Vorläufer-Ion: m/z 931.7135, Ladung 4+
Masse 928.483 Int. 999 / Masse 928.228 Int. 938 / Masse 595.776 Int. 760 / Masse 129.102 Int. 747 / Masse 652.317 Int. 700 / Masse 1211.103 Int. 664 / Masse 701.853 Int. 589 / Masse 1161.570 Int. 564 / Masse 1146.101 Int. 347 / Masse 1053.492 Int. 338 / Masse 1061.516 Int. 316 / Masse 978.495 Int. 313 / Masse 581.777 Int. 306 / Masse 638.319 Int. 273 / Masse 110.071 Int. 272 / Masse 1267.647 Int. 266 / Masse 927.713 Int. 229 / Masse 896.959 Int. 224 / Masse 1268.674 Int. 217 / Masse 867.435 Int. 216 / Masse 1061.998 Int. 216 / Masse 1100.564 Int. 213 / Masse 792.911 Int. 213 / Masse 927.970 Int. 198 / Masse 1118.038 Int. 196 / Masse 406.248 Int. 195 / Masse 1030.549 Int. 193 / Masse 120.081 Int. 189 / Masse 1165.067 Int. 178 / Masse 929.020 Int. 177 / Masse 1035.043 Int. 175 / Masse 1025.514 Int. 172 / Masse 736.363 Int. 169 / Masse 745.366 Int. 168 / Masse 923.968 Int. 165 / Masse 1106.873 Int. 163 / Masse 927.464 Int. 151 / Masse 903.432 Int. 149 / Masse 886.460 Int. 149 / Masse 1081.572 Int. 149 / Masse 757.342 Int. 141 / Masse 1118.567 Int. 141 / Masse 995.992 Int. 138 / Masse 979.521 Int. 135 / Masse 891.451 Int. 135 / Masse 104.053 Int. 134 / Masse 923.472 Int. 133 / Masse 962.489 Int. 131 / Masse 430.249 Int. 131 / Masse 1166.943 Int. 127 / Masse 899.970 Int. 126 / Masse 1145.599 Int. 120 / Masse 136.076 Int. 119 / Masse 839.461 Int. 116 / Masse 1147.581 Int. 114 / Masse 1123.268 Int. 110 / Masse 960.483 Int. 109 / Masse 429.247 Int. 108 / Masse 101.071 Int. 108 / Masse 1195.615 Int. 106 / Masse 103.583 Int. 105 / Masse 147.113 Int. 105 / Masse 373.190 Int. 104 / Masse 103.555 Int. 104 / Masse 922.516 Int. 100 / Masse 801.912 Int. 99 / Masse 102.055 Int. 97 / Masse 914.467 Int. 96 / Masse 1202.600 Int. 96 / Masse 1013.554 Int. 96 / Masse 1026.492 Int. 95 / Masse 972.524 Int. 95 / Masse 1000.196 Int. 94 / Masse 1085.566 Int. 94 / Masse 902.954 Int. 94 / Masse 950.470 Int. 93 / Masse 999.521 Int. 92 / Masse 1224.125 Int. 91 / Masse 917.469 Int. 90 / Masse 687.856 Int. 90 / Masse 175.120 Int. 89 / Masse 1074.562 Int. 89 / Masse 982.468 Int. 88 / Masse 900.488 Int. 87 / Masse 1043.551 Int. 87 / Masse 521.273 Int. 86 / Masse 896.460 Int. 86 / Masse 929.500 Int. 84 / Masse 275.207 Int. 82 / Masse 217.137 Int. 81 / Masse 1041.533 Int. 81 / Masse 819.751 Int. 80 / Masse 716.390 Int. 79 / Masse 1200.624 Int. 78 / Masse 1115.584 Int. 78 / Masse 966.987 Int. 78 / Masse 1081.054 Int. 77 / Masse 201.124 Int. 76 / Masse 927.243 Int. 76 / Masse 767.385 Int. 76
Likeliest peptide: GNRENWPGAAHLVSIMAQMDDNIARQVVEDMKK, 99%
Modifications: none
Calculated monoisotopic mass: 3722.8080 Da
Mass error: +4.5 ppm
Share of listed intensity explained: 47%
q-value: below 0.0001
Protein match: Uncharacterized protein (Amuc_0126, B2ULS6)
Organism: Akkermansia muciniphila
Order not fixed by the main ion series: G1-W6, P7-A9, M19-V28
Fragment ions:
101.071 imm Q
102.055 imm E
104.053 imm M
110.071 imm H
129.102 y1-H2O+
147.113 y1+
275.207 y2+
406.248 y3+
521.273 y4+
595.776 b11++
652.317 b12++
701.853 b13++
736.363 b14-H2O++
745.366 b14++
757.342 b6+
792.911 b15-H2O++
801.912 b15++
867.435 b16++
902.954 b17++
927.464 precursor-NH3++++
927.713 precursor-NH3++++ iso1
927.970 precursor-NH3++++ iso2
960.483 y16++
966.987 b18++
982.468 b9+
995.992 y17++
1025.514 b28+++
1053.492 b10+
1061.516 y18++
1106.873 b30+++
1115.584 y9-NH3+
1118.038 y19++
1161.570 y20++
1202.600 y21-NH3++
1211.103 y21++
1267.647 y22++

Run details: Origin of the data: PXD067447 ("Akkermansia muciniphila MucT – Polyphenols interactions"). Sample origin: Akkermansia muciniphila ATCC BAA-835. Experimental condition: strain: MucT (ATCC BAA-835); material: cells; medium: basal medium; treatment: vehicle control; time: 12 h. Proteolysis: trypsin. Spectra were acquired by HCD fragmentation; the instrument was Orbitrap Exploris 480.